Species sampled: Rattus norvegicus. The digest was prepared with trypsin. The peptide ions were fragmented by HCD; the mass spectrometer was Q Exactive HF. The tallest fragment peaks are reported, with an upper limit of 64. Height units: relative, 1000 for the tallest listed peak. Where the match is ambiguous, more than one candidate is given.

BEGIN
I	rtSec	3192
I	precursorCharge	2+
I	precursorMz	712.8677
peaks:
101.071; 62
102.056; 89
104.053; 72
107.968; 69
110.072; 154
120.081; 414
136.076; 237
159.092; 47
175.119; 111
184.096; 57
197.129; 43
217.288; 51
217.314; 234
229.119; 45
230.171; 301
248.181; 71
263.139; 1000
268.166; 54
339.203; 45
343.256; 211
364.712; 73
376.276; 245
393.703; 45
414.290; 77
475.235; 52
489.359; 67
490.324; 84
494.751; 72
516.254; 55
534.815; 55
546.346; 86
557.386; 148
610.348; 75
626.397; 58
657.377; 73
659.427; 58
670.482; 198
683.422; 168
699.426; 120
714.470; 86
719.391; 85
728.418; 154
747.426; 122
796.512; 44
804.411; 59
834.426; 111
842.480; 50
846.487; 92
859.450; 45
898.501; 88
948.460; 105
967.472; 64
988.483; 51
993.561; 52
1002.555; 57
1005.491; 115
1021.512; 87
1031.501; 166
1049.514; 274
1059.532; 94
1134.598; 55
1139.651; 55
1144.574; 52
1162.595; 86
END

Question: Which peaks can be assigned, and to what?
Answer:
ion	m/z
y2 +PF	263.139
b1 +[TMT6plex]-L	343.256
b2 +F	490.324
b4 +ND	719.391
b5 +D	834.426
b6 +N	948.460
b7 +T	1049.514
b8 +I	1162.595
b7-H2O	1031.501
b8-H2O	1144.574
a7	1021.512
a8	1134.598
imm. F	120.081
whole tag	230.171

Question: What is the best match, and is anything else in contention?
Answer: [TMT6plex]-LFNDDNTIPF - 0.99

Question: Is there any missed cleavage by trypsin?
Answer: Zero.